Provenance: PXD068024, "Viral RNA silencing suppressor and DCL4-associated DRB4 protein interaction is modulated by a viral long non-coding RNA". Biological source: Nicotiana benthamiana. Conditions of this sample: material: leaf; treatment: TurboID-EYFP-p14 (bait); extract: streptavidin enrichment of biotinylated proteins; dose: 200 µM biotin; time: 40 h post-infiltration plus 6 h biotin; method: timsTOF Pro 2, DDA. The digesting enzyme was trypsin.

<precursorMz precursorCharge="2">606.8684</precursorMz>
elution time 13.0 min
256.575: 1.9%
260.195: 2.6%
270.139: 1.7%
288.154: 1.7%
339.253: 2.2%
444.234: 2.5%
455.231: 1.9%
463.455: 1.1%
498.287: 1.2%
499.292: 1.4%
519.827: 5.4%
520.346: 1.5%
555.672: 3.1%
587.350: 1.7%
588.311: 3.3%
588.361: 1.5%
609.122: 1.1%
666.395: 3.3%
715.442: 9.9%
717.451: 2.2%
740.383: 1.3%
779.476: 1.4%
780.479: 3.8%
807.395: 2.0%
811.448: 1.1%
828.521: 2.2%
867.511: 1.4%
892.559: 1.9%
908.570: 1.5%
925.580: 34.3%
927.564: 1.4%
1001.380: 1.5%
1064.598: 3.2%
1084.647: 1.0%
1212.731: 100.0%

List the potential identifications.
SSIPLKGQAALK 99%

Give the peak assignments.
260.195 -> y2, 270.139 -> b3-H2O, 288.154 -> b3, 498.287 -> b5, 519.827 -> y10^2+, 587.350 -> y6, 715.442 -> y7, 811.448 -> b8, 828.521 -> y8, 908.570 -> y9-NH3, 925.580 -> y9, 1212.731 -> p